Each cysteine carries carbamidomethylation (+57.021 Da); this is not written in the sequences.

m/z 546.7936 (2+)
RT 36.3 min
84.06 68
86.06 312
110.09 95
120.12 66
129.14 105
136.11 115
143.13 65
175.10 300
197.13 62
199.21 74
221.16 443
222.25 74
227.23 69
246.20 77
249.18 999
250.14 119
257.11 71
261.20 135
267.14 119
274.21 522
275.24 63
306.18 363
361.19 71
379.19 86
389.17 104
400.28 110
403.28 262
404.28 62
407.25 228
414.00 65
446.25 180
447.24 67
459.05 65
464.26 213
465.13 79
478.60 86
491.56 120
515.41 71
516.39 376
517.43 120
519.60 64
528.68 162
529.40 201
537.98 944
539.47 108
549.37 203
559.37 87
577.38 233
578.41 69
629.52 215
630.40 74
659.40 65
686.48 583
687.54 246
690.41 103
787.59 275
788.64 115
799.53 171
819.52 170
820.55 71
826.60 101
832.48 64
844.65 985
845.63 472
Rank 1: [Gln->pyro-Glu]-QHGTGLIEVR
Conf.: 0.99
Alternative assignments: none in contention
Modifications: cyclisation to pyroglutamate on the N-terminus; Theoretical neutral mass: 1091.5724 Da; Matched intensity: 79%; Order taken from the database: none
Assignments: [(249.18, "b2"), (844.65, "y8"), (537.98, "precursor-H2O²⁺"), (686.48, "y6"), (274.21, "y2"), (845.63, "y8 iso1"), (221.16, "a2"), (516.39, "y4"), (306.18, "b3"), (86.06, "immonium L/I"), (175.10, "y1"), (787.59, "y7"), (403.28, "y3"), (687.54, "y6 iso1"), (577.38, "b6"), (407.25, "b4"), (629.52, "y5"), (464.26, "b5"), (549.37, "a6"), (446.25, "b5-H2O"), (819.52, "b8"), (491.56, "y9²⁺"), (517.43, "y4 iso1"), (788.64, "y7 iso1"), (389.17, "b4-H2O"), (690.41, "b7"), (826.60, "y8-H2O"), (110.09, "immonium H"), (559.37, "b6-H2O"), (379.19, "a4"), (465.13, "b5 iso1"), (630.40, "y5 iso1"), (820.55, "b8 iso1"), (578.41, "b6 iso1"), (84.06, "a1"), (404.28, "y3 iso1")]

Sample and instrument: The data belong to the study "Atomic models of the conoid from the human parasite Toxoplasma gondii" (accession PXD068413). Organism of origin: Toxoplasma gondii. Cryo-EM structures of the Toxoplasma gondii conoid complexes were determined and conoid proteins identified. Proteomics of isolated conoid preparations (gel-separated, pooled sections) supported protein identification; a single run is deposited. Digested with trypsin. Data were collected on Orbitrap Eclipse. Low-resolution MS/MS; allow 0.5 m/z on fragment masses.